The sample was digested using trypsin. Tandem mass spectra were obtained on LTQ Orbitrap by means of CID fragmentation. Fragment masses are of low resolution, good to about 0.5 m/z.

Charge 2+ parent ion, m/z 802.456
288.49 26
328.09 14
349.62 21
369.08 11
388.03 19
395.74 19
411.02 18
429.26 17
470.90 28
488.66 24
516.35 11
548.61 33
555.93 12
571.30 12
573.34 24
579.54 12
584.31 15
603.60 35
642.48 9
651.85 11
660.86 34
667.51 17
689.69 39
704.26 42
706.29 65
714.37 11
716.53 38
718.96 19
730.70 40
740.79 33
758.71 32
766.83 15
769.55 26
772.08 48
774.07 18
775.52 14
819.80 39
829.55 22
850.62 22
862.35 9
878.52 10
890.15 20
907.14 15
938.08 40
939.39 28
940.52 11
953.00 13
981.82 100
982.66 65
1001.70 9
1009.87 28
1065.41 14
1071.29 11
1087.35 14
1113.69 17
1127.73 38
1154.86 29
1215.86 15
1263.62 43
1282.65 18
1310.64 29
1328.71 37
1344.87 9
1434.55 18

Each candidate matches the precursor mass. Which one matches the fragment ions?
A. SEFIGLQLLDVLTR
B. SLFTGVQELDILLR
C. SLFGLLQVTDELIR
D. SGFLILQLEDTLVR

Answer A: SEFIGLQLLDVLTR. How many b and y ions does each candidate match? 10 for A, 3 for B, 2 for C and 5 for D.

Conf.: high
Explained peaks: b5-18 516.35 | y5 603.60 | y6 716.53 | b7 775.52 | y7 829.55 | b9 1001.70 | y10 1127.73 | b11 1215.86 | b12 1328.71